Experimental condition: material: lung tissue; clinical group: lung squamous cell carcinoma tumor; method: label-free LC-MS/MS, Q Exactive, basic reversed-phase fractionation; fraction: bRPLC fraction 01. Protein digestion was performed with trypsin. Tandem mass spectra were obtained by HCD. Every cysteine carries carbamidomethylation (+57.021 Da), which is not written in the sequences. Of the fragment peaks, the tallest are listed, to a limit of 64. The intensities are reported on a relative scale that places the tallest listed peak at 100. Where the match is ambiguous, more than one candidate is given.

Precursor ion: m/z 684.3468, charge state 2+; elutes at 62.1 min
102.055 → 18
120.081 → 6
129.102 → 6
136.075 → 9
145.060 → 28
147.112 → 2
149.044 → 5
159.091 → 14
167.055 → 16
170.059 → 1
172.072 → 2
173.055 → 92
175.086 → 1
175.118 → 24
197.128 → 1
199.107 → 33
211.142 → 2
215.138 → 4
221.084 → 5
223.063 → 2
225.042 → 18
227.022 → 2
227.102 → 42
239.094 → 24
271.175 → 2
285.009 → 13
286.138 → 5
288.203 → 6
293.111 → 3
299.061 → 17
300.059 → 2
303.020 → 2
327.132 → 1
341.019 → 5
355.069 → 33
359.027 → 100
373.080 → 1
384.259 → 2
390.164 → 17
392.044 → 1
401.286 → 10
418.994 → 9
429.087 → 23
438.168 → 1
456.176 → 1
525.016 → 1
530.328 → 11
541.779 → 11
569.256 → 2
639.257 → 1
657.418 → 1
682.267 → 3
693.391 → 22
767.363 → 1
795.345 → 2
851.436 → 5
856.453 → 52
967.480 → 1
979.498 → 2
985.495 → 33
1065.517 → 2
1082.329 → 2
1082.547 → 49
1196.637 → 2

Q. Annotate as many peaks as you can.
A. 175.12 y1, 288.20 y2, 401.29 y3, 530.33 y4, 693.39 y5, 856.45 y6, 985.50 y7, 1082.55 y8, 541.78 y8++, 173.06 b1, 286.14 b2, 271.18 y2-NH3, 384.26 y3-NH3, 967.48 y7-H2O, 1065.52 y8-NH3, 145.06 a1, 199.11 internal PE-CO, 211.14 internal LP, 227.10 internal PE, 293.11 internal EY, 327.13 internal YY, 390.16 internal PEY, 438.17 internal EYY-H2O, 456.18 internal EYY, 569.26 internal YYEL, 682.27 internal PEYYE, 102.06 imm. E, 136.08 imm. Y

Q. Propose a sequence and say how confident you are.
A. [+43.0058]-ELPEYYELIR [0.99]

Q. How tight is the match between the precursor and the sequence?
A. The expected m/z is 684.3457, making the error +1.6 ppm.

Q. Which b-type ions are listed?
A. b1 and b2.

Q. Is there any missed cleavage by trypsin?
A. None.